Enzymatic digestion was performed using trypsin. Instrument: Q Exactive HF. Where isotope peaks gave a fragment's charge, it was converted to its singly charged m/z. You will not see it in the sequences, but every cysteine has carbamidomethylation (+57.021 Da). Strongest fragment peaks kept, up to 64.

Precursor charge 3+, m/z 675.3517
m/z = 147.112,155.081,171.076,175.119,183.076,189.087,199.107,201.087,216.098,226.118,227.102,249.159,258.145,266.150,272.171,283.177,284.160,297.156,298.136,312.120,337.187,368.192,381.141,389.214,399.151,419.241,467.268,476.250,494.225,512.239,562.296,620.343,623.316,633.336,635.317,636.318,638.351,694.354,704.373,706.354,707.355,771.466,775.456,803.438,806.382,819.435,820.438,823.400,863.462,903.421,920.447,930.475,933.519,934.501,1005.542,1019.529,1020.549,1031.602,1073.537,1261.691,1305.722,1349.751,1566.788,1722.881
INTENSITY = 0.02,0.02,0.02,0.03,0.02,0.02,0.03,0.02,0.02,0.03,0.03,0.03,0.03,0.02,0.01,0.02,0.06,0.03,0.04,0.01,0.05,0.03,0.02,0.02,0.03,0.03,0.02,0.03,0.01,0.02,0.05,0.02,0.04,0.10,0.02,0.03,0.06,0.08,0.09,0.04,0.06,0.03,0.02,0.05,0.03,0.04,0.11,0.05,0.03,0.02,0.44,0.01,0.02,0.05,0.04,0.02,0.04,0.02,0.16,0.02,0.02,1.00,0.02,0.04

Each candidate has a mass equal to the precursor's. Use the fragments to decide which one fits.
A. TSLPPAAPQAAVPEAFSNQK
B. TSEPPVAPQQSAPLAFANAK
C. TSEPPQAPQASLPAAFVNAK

It is A, TSLPPAAPQAAVPEAFSNQK.

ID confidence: confident, 99%
Interpreted peaks:
ion	m/z
y1	147.112
b2-H2O	171.076
b2	189.087
y2-NH3	258.145
PPA internal	266.150
b3-H2O	284.160
APQ internal	297.156
PPAA internal	337.187
AAPQ internal	368.192
y3	389.214
y4	476.250
PPAAPQ internal	562.296
b7-H2O	620.343
y5	623.316
y12-H2O²⁺	636.318
b7	638.351
y6	694.354
y7	823.400
b9	863.462
y8-NH3	903.421
y8	920.447
b10	934.501
b11	1005.542
y9	1019.529
y10-NH3	1073.537
y17	1722.881